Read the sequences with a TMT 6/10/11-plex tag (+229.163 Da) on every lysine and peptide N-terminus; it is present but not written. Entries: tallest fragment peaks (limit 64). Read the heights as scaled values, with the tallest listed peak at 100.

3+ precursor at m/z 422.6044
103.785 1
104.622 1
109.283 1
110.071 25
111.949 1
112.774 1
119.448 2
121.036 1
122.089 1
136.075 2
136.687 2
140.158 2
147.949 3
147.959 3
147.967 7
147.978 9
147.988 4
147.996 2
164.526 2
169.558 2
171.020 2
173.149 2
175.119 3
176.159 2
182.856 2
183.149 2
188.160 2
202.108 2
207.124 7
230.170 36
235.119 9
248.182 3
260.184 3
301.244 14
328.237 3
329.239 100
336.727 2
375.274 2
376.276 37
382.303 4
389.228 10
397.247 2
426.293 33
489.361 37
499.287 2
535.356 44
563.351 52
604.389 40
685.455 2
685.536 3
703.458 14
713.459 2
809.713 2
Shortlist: {"VPHVDIK": 0.99}
Elemental formula: C53[13C]8H102N12[15N]2O14; Neutral mass: 1264.791 Da; Order taken from the database: none
What each peak is: 110.071 [immonium H]; 207.124 [internal PH-CO]; 230.170 [intact tag]; 235.119 [internal PH]; 301.244 [a_1]; 329.239 [b_1]; 376.276 [y_1]; 389.228 [b_5^2]; 426.293 [b_2]; 489.361 [y_2]; 535.356 [a_3]; 563.351 [b_3]; 604.389 [y_3]; 703.458 [y_4]

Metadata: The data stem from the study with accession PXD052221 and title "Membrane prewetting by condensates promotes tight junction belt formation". Organism: Canis lupus familiaris. Conditions of this sample: strain: MDCK-II. Protein cleavage by trypsin. Spectra were acquired on Orbitrap Fusion Lumos.